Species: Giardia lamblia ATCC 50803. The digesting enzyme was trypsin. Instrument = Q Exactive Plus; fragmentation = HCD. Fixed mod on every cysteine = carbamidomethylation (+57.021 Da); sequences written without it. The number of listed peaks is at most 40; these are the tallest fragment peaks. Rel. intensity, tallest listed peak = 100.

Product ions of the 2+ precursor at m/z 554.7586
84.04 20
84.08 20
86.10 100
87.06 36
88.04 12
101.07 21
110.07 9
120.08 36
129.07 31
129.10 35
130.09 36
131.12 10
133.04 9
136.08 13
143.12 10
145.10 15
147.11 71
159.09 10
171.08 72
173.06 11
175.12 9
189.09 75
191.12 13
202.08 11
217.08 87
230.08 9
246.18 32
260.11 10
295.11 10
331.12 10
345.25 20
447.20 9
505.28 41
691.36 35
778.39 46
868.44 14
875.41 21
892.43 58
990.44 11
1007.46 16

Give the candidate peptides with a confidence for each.
TDNSWCVVK
Est. probability: 0.99

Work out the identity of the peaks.
m/z 147.11: y1
m/z 246.18: y2
m/z 345.25: y3
m/z 505.28: y4
m/z 691.36: y5
m/z 778.39: y6
m/z 892.43: y7
m/z 1007.46: y8
m/z 217.08: b2
m/z 331.12: b3
m/z 129.10: y1-H2O
m/z 130.09: y1-NH3
m/z 875.41: y7-NH3
m/z 990.44: y8-NH3
m/z 189.09: a2
m/z 202.08: int NS
m/z 230.08: int DN
m/z 260.11: int CV
m/z 84.08: imm(K-NH3)
m/z 87.06: imm(N)
m/z 88.04: imm(D)
m/z 133.04: imm(C(cam))
m/z 159.09: imm(W)

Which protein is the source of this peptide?
Polyadenylate-binding protein (GL50803_005942, A8BKJ8, Giardia intestinalis), residues 259 to 267.

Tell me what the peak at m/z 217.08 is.
That peak, m/z 217.08, is b2: the first 2 residues (TD), charge 1+.

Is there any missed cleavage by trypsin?
Missed sites: 0.